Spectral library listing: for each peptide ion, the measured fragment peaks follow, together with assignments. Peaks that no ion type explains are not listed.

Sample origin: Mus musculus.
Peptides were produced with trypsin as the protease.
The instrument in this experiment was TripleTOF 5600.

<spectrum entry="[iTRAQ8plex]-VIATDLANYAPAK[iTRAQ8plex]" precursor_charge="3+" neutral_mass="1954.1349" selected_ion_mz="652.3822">
<mass>136.074 305.211 404.277 451.317 505.323 517.366 522.352 588.400 619.403 671.439 689.451 690.434 804.470 917.576 988.595 1102.641</mass>
<RelativeIntensity>39 33 60 100 9 26 21 17 50 11 14 15 79 17 22 17</RelativeIntensity>
<annotation>"Imm-Y" "intact tag" "b1" "y1" "y2-NH3" "b2" "y2" "b3" "y3" "b4-H2O" "b4" "y4" "b5" "b6" "b7" "b8"</annotation>
</spectrum>
Confidence: 99%

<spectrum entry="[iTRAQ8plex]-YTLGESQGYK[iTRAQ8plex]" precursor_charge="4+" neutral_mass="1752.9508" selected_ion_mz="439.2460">
<mass>136.074 451.316 468.281 551.312 569.325 614.378 664.393 671.394 721.409 739.423 782.429 868.485</mass>
<RelativeIntensity>100 93 36 34 18 17 8 16 7 11 8 7</RelativeIntensity>
<annotation>"Imm-Y" "y1" "b1" "b2-H2O" "b2" "y2" "b3-H2O" "y3" "b4-H2O" "b4" "y4-NH3" "b5"</annotation>
</spectrum>
Confidence: 99%